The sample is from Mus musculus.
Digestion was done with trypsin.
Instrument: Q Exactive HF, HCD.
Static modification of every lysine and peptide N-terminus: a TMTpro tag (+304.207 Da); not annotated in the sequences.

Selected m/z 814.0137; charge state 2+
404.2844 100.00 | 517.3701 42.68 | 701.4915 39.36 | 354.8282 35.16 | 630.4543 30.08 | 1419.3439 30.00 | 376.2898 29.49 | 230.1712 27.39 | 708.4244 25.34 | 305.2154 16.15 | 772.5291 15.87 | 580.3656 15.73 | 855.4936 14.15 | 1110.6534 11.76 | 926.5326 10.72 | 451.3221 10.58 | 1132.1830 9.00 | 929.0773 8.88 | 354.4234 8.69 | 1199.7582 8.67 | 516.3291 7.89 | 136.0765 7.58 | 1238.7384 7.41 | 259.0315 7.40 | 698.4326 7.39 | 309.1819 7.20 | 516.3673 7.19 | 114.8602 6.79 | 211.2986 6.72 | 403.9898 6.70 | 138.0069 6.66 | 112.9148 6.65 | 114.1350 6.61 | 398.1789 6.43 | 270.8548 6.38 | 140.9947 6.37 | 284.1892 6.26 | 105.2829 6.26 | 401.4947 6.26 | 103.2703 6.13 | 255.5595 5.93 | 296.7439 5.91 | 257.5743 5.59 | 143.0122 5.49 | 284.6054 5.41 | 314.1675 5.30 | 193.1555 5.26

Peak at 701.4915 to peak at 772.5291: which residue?
The residue matching the gap of 71.0376 is alanine (A), residue mass 71.0371.

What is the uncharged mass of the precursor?
1626.013 Da, the result of (m/z minus 1.00728) times 2.

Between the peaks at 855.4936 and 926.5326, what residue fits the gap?
Here the gap is 71.0390, a match for alanine (A) with its residue mass of 71.0371.

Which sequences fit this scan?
{"VLLAAFQEK": "99%"}

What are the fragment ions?
b1	404.2844
b2	517.3701
b4	701.4915
b3	630.4543
a1	376.2898
y3	708.4244
tag ion	305.2154
b5	772.5291
y2	580.3656
y4	855.4936
y7	1110.6534
y5	926.5326
y1	451.3221

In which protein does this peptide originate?
Protein mono-ADP-ribosyltransferase PARP9 (Parp9, Q8CAS9), residues 685 to 693.